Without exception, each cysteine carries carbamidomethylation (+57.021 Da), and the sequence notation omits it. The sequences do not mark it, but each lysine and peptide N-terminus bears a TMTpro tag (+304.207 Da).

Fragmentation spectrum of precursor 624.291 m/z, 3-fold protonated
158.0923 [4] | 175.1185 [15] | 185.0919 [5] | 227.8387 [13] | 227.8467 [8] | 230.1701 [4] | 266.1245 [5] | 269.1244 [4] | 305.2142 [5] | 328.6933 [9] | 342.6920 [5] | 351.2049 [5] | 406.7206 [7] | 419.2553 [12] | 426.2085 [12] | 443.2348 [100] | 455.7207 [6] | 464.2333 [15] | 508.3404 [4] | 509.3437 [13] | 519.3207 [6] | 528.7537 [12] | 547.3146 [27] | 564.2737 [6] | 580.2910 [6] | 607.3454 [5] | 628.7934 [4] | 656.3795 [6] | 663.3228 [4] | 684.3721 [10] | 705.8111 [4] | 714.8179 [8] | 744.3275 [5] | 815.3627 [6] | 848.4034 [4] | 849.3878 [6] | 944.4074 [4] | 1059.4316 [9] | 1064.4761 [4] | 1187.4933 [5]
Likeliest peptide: NQHQDEAEGDPGNR
P(correct): 99%
Monoisotopic mass: 1869.8526 Da; Intensity explained: 77%; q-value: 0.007; Protein: Golgi integral membrane protein 4 (GOLIM4, O00461); Location: 510-523; Species: Homo sapiens; Observed mass: 1869.851 Da; Residues the ladder does not order: G9-D10, P11-N13
Explained peaks: 158.0923 -> y1-NH3, 175.1185 -> y1, 266.1245 -> internal QH, 269.1244 -> internal PGN, 305.2142 -> intact tag, 342.6920 -> b3^2, 406.7206 -> b4^2, 419.2553 -> b1, 426.2085 -> y4-NH3, 443.2348 -> y4, 455.7207 -> b5-NH3^2, 464.2333 -> b5^2, 519.3207 -> a2, 528.7537 -> b6^2, 547.3146 -> b2, 564.2737 -> b7^2, 628.7934 -> b8^2, 656.3795 -> a3, 684.3721 -> b3, 705.8111 -> b10-H2O^2, 714.8179 -> b10^2, 744.3275 -> y7, 815.3627 -> y8, 944.4074 -> y9, 1059.4316 -> y10, 1187.4933 -> y11

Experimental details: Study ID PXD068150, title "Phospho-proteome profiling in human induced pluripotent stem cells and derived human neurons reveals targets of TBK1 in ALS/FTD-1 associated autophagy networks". Sample organism: Homo sapiens. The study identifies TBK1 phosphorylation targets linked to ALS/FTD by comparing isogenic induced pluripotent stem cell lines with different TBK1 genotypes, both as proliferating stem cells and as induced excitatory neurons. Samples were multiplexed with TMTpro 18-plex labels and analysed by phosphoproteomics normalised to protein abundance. Conditions of this sample: method: TMTpro 18-plex, Orbitrap HCD MS2. Protein digestion was performed with trypsin. The peptide ions were fragmented by HCD.